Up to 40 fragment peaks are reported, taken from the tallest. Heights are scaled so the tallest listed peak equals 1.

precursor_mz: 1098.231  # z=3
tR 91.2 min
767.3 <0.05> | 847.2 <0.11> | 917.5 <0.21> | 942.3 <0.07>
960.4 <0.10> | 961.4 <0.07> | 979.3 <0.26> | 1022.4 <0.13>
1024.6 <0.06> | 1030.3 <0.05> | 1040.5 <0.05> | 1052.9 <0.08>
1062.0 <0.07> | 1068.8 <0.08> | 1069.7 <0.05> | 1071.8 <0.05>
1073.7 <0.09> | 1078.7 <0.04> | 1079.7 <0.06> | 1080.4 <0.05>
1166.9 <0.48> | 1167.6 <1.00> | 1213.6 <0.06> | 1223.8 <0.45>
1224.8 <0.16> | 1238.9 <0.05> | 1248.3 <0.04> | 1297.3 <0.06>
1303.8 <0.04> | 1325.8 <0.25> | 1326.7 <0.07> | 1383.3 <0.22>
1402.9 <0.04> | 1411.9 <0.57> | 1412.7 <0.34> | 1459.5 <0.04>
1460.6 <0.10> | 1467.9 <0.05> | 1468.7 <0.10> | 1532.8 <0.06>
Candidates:
#1 DIEIGDGFLPVCSLGPGQVGHLNLGQDVSSLR [90%]
Modifications: none | Explained intensity: 62% | Bond coverage: 10 of 31 | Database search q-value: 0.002 | Measured neutral mass: 3291.671 Da
What each peak is:
767.3 <0.05> <none> | 847.2 <0.11> <b(8)> | 917.5 <0.21> <y(18)++> | 942.3 <0.07> <none>
960.4 <0.10> <b(9)> | 961.4 <0.07> <b(9) M+1> | 979.3 <0.26> <y(29)+++> | 1022.4 <0.13> <y(30)+++>
1024.6 <0.06> <none> | 1030.3 <0.05> <none> | 1040.5 <0.05> <none> | 1052.9 <0.08> <none>
1062.0 <0.07> <none> | 1068.8 <0.08> <y(21)++> | 1069.7 <0.05> <none> | 1071.8 <0.05> <none>
1073.7 <0.09> <none> | 1078.7 <0.04> <none> | 1079.7 <0.06> <none> | 1080.4 <0.05> <none>
1166.9 <0.48> <none> | 1167.6 <1.00> <y(23)++> | 1213.6 <0.06> <none> | 1223.8 <0.45> <y(24)++>
1224.8 <0.16> <none> | 1238.9 <0.05> <none> | 1248.3 <0.04> <none> | 1297.3 <0.06> <y(25)++>
1303.8 <0.04> <none> | 1325.8 <0.25> <y(26)++> | 1326.7 <0.07> <none> | 1383.3 <0.22> <y(27)++>
1402.9 <0.04> <none> | 1411.9 <0.57> <y(28)++> | 1412.7 <0.34> <none> | 1459.5 <0.04> <none>
1460.6 <0.10> <none> | 1467.9 <0.05> <none> | 1468.7 <0.10> <y(29)++> | 1532.8 <0.06> <y(30)++>

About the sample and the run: Enzymatic digestion was performed using trypsin. Fragment ions were generated by CID. Fragment masses are of low resolution, good to about 0.5 m/z.